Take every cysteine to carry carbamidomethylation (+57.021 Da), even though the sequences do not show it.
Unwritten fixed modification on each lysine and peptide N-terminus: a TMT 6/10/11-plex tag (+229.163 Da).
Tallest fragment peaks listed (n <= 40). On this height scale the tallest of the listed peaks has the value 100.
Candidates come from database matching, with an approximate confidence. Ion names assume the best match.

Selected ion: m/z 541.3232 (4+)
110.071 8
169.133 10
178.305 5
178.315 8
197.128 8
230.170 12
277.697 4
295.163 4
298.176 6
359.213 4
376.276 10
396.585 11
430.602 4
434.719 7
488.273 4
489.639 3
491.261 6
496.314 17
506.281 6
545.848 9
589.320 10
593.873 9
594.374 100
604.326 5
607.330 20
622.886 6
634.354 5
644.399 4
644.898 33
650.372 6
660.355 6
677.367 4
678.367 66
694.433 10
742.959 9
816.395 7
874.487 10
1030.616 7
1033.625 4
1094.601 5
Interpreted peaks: y(1) at 376.276, y(4)(2+) at 496.314, y(5)(2+) at 545.848, y(6)(2+) at 594.374, y(6)(3+) at 396.585, y(7)(2+) at 644.898, y(8)(2+) at 694.433, y(9)(2+) at 742.959, b(1) at 359.213, b(2) at 506.281, b(3) at 607.330, b(4) at 678.367, b(6) at 874.487, b(2)-H2O at 488.273, b(3)-H2O at 589.320, b(4)-H2O at 660.355, a(4) at 650.372, internal-PV-CO at 169.133, internal-PV at 197.128, internal-PVT at 298.176, intact tag at 230.170
Ranked matches:
* EFTAPVTPVKEEK 99%
Modifications: only the fixed ones; Formula: C91[13C]12H167N18[15N]3O28; Precursor error: +1.6 ppm; Share of listed intensity explained: 78%; Backbone bonds with an ion: 10 of 12; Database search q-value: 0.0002; Order not shown by the fragments: K10-E12

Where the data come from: The sample under study is from Arabidopsis thaliana. Conditions of this sample: strain: Col-4; material: seedlings; genotype: wild type; medium: half-strength Murashige and Skoog, 1% sucrose, agar; fraction: 5. The protease used was trypsin. Run on Orbitrap Fusion Lumos, fragmented with HCD.